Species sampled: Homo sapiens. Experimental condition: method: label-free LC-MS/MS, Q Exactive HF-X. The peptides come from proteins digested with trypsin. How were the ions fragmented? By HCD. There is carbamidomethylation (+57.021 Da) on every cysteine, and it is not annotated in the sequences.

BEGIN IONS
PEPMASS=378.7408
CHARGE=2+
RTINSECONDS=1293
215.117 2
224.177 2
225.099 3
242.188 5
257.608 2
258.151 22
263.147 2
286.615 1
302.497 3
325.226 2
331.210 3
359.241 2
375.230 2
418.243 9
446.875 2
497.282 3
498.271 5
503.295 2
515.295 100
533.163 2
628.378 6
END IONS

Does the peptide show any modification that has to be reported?
No modification to report.

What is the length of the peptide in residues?
The peptide has 7 residues.

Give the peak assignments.
y3+ = 331.210; y4+ = 418.243; y5+ = 515.295; y5++ = 258.151; y6+ = 628.378; b2+ = 242.188; y2-NH3+ = 215.117; y5-H2O+ = 497.282; y5-NH3+ = 498.271; b2-H2O+ = 224.177

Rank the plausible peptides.
KIPSVGR
Assignment confidence: 99%
Alternative assignments: none found

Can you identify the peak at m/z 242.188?
The peak at m/z 242.188 is the ion b2+, which here means the first 2 residues (KI), charge 1+.

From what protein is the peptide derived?
Peroxidasin homolog (PXDN, Q92626), residues 1355 to 1361.

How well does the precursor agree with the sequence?
The deviation from the calculated m/z of 378.7400 is +2.2 ppm.

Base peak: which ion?
That's y5+ at m/z 515.295, in other words the last 5 residues (PSVGR), charge 1+.